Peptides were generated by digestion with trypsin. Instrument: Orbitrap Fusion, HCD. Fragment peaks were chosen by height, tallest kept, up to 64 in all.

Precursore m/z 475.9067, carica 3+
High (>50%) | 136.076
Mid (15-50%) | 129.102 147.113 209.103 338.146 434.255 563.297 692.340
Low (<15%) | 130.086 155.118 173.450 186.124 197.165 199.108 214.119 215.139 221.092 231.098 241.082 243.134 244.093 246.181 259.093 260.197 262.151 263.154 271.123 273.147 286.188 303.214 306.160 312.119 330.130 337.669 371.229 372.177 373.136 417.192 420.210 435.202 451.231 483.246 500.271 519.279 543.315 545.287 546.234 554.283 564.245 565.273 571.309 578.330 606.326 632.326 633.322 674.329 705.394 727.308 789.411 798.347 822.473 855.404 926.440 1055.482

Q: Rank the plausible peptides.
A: KIEEAYEEMRK (prob. 0.99)

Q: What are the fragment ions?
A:
- y1, 147.113
- y2, 303.214
- y3, 434.255
- y4, 563.297
- y5, 692.340
- y6, 855.404
- y7, 926.440
- y8, 1055.482
- b3, 371.229
- b4, 500.271
- b5, 571.309
- y1-H2O, 129.102
- y1-NH3, 130.086
- y2-NH3, 286.188
- y4-H2O, 545.287
- y4-H2O 2+, 273.147
- y5-H2O, 674.329
- y5-H2O 2+, 337.669
- b4-NH3, 483.246
- b5-NH3, 554.283
- a5, 543.315
- internal IE-CO, 215.139
- internal EE-CO, 231.098
- internal EE-H2O, 241.082
- internal IE, 243.134
- internal EE, 259.093
- internal EEA-H2O, 312.119
- internal EEA, 330.130
- internal IEE, 372.177
- internal EMR, 417.192
- internal EEMR, 546.234
- immonium Y, 136.076
Likely interfering peptide: AHEINPENEEIK [z=3] - b2 209.103, y2 260.197, b3 338.146, b4 451.231, b5 565.273, y5 632.326